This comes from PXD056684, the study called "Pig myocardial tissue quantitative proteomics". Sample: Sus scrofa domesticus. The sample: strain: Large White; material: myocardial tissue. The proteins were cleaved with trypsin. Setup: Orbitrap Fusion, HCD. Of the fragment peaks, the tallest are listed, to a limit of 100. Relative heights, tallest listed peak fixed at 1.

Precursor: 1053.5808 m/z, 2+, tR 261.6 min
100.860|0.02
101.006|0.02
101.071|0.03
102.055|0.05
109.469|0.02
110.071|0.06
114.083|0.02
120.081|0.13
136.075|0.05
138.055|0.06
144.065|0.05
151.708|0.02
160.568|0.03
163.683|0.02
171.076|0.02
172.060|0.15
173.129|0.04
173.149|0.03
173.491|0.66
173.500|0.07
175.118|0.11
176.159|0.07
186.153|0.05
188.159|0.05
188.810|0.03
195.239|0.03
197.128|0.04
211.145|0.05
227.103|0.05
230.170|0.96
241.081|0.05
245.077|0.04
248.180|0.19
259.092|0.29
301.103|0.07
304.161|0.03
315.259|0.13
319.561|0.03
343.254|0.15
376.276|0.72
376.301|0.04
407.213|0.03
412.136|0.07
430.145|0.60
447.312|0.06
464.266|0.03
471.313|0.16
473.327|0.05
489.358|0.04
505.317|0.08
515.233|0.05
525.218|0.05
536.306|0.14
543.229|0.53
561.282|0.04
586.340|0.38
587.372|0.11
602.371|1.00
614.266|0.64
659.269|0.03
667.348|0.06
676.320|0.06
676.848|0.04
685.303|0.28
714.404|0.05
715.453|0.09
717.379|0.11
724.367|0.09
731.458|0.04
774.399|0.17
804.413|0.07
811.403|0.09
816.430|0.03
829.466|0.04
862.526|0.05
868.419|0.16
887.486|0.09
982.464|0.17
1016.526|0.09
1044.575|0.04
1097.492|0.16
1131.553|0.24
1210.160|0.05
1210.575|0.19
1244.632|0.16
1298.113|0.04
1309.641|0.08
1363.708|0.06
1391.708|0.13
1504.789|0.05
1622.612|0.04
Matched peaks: y3 602.371, intact tag 230.170, y1 376.276, b3 586.340, b8 1131.553, b5 774.399, b9 1244.632, b2 471.313, b1 343.254, b10 1391.708, imm(F) 120.081, a1 315.259, b4 717.379, y4 715.453, b6 887.486, b7 1016.526, y2 505.317, a10 1363.708, y5 862.526, b11 1504.789, imm(E) 102.055, prec-H2O(2+) 1044.575, imm(Q) 101.071
Putative peptide: [TMT6plex]-LQDMGLEDLFIPEK[TMT6plex], 0.99
Modifications: a TMT 6/10/11-plex tag on the N-terminus and a TMT 6/10/11-plex tag on K14
Chemical formula: C90[13C]8H158N18[15N]2O28S
Cleavages seen: 13 of 13
Stretches of unproven order: none